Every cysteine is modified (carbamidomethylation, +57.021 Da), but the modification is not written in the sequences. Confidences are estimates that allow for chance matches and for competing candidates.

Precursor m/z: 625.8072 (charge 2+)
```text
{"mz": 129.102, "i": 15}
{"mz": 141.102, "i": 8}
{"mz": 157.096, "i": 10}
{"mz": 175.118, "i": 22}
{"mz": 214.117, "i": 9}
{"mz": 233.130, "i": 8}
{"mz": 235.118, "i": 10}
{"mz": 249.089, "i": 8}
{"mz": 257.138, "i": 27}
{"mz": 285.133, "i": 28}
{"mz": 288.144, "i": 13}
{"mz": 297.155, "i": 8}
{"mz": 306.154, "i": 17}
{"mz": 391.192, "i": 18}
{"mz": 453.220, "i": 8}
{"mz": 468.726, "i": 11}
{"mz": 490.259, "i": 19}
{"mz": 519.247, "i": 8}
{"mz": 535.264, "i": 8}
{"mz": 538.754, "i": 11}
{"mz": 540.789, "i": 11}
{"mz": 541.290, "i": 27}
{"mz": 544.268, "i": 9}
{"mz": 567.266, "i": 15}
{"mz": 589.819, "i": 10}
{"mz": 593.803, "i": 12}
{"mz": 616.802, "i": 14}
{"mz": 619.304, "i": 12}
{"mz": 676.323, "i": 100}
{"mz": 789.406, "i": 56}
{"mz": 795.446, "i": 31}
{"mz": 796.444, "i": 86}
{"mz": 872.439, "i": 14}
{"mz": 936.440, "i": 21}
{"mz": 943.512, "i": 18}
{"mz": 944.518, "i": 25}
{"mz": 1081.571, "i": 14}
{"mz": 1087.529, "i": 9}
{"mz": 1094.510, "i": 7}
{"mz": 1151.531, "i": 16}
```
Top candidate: VGGTM[Oxidation]LGEVSER
P(correct): 99%
Modifications: oxidation on M5
Formula: C50H87N15O20S
Backbone bonds with an ion: 10 of 11
Measured neutral mass: 1249.600 Da
Peak annotations: 129.102: a2, 157.096: b2, 175.118: y1, 214.117: b3, 249.089: internal TM[Oxidation], 297.155: b4-H2O, 391.192: y3, 468.726: y8²⁺, 490.259: y4, 519.247: y9²⁺, 538.754: y10-H2O²⁺, 567.266: y11-H2O²⁺, 593.803: p-CH4SO²⁺, 616.802: p-H2O²⁺, 619.304: y5, 676.323: y6, 789.406: y7, 872.439: y8-CH4SO, 936.440: y8, 1087.529: y11-CH4SO, 1094.510: y10, 1151.531: y11

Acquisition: Species of origin: Caenorhabditis elegans. The sample: material: embryos; treatment: heat stress (26 °C); extract: GFP-Trap immunoprecipitation. Digestion was done with trypsin. For these measurements the instrument was Orbitrap Exploris 480 and fragmentation was done by HCD.